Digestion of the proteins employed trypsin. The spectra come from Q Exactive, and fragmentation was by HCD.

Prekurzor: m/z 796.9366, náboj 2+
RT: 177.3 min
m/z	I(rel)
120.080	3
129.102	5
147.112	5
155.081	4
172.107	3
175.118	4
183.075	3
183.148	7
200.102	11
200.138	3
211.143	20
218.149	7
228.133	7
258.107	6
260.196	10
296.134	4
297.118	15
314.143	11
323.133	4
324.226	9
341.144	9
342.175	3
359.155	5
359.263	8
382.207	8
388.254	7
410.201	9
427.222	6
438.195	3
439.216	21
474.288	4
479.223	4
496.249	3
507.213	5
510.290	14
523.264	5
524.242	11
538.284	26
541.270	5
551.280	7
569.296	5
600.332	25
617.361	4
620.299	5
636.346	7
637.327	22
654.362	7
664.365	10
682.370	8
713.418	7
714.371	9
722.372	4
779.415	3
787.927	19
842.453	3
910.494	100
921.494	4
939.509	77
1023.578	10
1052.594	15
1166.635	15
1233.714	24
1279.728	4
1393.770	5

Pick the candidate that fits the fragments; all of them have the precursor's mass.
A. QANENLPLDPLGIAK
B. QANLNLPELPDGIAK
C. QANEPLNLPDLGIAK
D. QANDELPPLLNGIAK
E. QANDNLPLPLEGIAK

Answer: B
b and y ion matches: 8 for A, 14 for B, 8 for C, 7 for D and 7 for E.

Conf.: 99%
Marked peaks: 939.509 = y9 | 600.332 = y6 | 637.327 = b6-NH3 | 211.143 = internal LP | 787.927 = precursor-H2O²⁺ | 1166.635 = y11 | 297.118 = b3-NH3 | 1052.594 = y10 | 200.102 = b2 | 524.242 = b5-NH3 | 314.143 = b3 | 410.201 = b4-NH3 | 183.148 = internal LP-CO | 388.254 = y4 | 228.133 = internal NL | 218.149 = y2 | 636.346 = b6-H2O | 713.418 = y7 | 129.102 = y1-H2O | 1393.770 = y13 | 541.270 = b5 | 147.112 = y1 | 523.264 = b5-H2O | 1279.728 = y12 | 921.494 = y9-H2O | 296.134 = b3-H2O | 172.107 = a2 | 200.138 = y2-H2O | 342.175 = internal NLN | 183.075 = b2-NH3 | 842.453 = y8
Another precursor seems to contribute: EGATPLIPVPAIEER/2 at m/z 796.44, with 175.118 = y1 | 258.107 = b3 | 359.155 = b4 | 682.370 = b7 | 714.371 = y6 | 910.494 = y8 | 1023.578 = y9 | 1233.714 = y11